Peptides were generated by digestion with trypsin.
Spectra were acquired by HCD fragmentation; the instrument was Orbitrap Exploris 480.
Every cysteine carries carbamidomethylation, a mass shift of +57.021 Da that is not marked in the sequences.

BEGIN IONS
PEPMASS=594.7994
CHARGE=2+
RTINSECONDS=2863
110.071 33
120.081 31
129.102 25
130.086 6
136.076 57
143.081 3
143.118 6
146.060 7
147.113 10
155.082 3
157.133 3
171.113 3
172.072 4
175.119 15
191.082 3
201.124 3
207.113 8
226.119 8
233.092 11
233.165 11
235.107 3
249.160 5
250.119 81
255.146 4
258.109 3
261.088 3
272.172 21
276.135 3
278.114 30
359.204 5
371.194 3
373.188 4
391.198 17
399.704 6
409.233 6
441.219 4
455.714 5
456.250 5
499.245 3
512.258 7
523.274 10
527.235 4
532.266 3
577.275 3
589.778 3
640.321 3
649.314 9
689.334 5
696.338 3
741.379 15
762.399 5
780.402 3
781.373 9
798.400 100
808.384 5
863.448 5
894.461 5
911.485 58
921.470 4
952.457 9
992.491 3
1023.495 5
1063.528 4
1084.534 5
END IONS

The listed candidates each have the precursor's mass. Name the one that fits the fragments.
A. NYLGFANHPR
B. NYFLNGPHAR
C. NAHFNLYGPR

A
The b and y ion matches total 12 for A, 4 for B and 2 for C.

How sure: 99%
Fragment ions:
798.40: y7
250.12: a2
911.49: y8
136.08: immonium Y
110.07: immonium H
120.08: immonium F
278.11: b2
272.17: y2
391.20: b3
741.38: y6
175.12: y1
523.27: y4
781.37: y7-NH3
409.23: y3
399.70: y7 2+
143.12: internal LG-CO
456.25: y8 2+
894.46: y8-NH3
373.19: b3-H2O
255.15: y2-NH3
371.19: y6 2+
577.28: b5-H2O
261.09: b2-NH3
171.11: internal LG
276.14: internal GFA